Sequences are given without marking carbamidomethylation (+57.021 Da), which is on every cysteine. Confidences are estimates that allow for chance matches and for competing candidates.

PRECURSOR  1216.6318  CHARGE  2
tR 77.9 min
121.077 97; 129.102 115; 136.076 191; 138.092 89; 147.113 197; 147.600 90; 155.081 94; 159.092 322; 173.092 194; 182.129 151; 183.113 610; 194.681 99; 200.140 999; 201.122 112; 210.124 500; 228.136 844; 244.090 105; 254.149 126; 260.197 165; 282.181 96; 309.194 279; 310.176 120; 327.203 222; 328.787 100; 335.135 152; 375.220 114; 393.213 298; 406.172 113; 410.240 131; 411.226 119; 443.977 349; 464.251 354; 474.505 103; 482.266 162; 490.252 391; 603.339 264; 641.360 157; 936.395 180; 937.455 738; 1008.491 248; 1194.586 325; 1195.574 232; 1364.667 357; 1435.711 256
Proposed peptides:
1) QVVTAAADGALAGIWAGNYIDDIK | 99%
Monoisotopic mass: 2431.2383 Da | Precursor neutral mass: 2431.249 Da | Stretches of unproven order: Q1-V2, T4-A7, D8-L11, G13-I14, G17-Y19
Fragment matches: y1 at 147.113 | y2 at 260.197 | y3 at 375.220 | y4 at 490.252 | y5 at 603.339 | y8 at 937.455 | y9 at 1008.491 | y10 at 1194.586 | y12 at 1364.667 | y13 at 1435.711 | b2 at 228.136 | b3 at 327.203 | b7 at 641.360 | y1-H2O at 129.102 | b2-H2O at 210.124 | b3-H2O at 309.194 | b3-NH3 at 310.176 | b4-H2O at 410.240 | b4-NH3 at 411.226 | b5-NH3 at 482.266 | a2 at 200.140 | int(TA-H2O) at 155.081 | int(TA) at 173.092 | int(VT-H2O) at 183.113 | int(VT) at 201.122 | int(GNY) at 335.135 | int(AGNY) at 406.172 | imm. Y at 136.076 | imm. W at 159.092

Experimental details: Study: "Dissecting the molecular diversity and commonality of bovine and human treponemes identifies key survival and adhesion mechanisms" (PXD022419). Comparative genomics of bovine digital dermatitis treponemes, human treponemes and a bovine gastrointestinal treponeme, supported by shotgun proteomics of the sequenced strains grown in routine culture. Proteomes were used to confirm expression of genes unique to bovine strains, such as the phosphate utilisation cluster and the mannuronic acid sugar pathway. Experimental condition: material: cell pellet. The peptides result from digestion with trypsin. Analysis was carried out on Q Exactive.